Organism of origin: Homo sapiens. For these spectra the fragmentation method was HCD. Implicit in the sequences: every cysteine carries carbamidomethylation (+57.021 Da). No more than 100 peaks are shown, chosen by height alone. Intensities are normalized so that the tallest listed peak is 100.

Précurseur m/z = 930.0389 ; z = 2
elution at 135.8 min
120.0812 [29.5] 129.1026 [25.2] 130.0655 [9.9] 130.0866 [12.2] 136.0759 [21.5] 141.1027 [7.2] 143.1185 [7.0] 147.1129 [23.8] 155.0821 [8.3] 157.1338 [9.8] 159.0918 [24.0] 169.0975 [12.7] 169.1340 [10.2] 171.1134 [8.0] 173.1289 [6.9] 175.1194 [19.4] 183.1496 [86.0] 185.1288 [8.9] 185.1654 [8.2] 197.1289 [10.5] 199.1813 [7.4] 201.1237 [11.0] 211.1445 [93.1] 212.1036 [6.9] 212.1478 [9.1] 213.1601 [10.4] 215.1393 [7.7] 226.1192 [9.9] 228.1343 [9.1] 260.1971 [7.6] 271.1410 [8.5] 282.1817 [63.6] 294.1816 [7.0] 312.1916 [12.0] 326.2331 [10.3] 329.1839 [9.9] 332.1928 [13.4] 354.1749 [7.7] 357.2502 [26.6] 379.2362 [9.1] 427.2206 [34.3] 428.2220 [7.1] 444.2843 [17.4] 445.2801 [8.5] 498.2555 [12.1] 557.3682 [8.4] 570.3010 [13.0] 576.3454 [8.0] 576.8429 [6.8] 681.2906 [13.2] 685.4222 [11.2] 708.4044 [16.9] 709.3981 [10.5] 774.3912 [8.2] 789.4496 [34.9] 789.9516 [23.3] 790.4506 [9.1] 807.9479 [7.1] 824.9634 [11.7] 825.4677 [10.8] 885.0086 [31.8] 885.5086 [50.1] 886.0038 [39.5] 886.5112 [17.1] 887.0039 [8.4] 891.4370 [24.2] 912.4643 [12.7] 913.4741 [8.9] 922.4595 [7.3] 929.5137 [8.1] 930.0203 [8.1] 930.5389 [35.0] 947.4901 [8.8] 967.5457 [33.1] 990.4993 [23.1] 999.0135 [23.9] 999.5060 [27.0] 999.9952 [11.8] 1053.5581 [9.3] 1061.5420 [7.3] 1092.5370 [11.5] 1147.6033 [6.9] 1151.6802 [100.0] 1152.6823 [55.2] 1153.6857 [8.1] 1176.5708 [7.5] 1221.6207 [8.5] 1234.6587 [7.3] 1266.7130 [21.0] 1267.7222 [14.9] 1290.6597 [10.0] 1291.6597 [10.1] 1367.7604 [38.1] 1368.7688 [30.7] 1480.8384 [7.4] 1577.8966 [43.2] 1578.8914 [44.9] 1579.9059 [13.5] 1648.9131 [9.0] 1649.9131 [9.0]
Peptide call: PLAPITDPQQLQLSPLK
How sure: 0.99
Mods: none
Calculated monoisotopic mass: 1858.0564 Da
Intensity explained: 59%
Cleavages seen: 12 of 16
Protein: Ribonucleoside-diphosphate reductase subunit M2 (RRM2, P31350)
Residues: 7-23
Precursor neutral mass: 1858.063 Da
Explained peaks:
  147.1129 y1+
  260.1971 y2+
  357.2502 y3+
  444.2843 y4+
  557.3682 y5+
  685.4222 y6+
  1151.6802 y10+
  576.3454 y10++
  1266.7130 y11+
  1367.7604 y12+
  1480.8384 y13+
  1577.8966 y14+
  789.4496 y14++
  1648.9131 y15+
  824.9634 y15++
  211.1445 b2+
  282.1817 b3+
  379.2362 b4+
  708.4044 b7+
  129.1026 y1-H2O+
  130.0866 y1-NH3+
  183.1496 a2+
  141.1027 int. AP-CO
  157.1338 int. LA-CO
  169.0975 int. AP
  173.1289 int. LS-CO
  185.1288 int. LA
  197.1289 int. IT-H2O
  201.1237 int. LS
  215.1393 int. IT
  226.1192 int. PQ
  294.1816 int. PIT-H2O
  312.1916 int. PIT
  329.1839 int. QLS
  354.1749 int. PQQ
  427.2206 int. PITD
  212.1478 b2+ isotope
  428.2220 int. PITD isotope
  576.8429 y10++ isotope
  789.9516 y14++ isotope
  790.4506 y14++ 2nd isotope
  825.4677 y15++ isotope
  1152.6823 y10+ isotope
  1153.6857 y10+ 2nd isotope
  1267.7222 y11+ isotope
  1368.7688 y12+ isotope
  1578.8914 y14+ isotope
  1579.9059 y14+ 2nd isotope
  1649.9131 y15+ isotope